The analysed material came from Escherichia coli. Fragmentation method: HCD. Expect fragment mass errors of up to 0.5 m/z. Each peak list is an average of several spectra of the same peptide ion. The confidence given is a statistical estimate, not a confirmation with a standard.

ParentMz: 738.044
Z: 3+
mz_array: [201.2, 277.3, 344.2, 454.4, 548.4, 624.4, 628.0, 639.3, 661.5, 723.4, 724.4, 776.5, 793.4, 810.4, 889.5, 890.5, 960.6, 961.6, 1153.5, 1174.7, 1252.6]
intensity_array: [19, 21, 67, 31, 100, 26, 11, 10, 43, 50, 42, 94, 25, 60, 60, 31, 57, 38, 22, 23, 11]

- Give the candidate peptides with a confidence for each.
  HYDHAVSPMDVALDIGPGL[Label:13C(6)]AK, very strong

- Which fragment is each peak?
  548.4 is y6, 661.5 is y7, 776.5 is y8, 889.5 is y9, 960.6 is y10, 1174.7 is y12, 277.3 is b4(2+), 624.4 is b5, 723.4 is b6, 810.4 is b7, 454.4 is b8(2+), 1153.5 is b10, 1252.6 is b11, 201.2 is y2-NH3, 793.4 is b7-NH3, 890.5 is y9 isotope, 961.6 is y10 isotope

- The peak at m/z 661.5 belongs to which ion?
  The ion observed at m/z 661.5 is y7. It represents the last 7 residues (IGPGLAK), charge 1+.